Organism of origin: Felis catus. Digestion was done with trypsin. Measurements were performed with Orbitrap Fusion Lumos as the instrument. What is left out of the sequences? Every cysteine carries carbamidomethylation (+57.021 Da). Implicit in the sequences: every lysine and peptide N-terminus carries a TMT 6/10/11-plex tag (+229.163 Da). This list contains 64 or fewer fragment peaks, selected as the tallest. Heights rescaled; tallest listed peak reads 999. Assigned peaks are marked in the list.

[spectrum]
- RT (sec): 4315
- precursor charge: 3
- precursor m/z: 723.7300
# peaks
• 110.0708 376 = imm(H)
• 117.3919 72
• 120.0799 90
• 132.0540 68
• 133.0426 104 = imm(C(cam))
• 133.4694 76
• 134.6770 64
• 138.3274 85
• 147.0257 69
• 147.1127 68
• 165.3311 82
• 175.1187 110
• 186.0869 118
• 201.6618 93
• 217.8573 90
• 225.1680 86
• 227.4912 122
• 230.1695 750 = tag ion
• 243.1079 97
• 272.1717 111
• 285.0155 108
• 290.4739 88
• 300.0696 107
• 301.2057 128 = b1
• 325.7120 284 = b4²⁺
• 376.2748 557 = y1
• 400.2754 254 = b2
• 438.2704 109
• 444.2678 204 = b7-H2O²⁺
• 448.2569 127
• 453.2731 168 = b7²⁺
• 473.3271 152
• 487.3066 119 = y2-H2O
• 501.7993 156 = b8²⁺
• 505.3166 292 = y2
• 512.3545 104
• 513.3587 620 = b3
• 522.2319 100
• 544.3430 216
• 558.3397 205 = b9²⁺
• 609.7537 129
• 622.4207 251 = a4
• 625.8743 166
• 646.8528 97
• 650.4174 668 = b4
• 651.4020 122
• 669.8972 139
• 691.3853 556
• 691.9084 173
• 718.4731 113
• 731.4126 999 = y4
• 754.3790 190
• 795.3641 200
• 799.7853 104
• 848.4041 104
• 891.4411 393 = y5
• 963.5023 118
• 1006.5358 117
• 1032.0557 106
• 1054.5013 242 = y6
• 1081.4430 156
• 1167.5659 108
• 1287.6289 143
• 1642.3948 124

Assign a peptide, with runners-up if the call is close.
AVLHPTGPLYCPEEK
Match confidence: secure

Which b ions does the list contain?
b1, b2, b3, b4, b7, b8 and b9.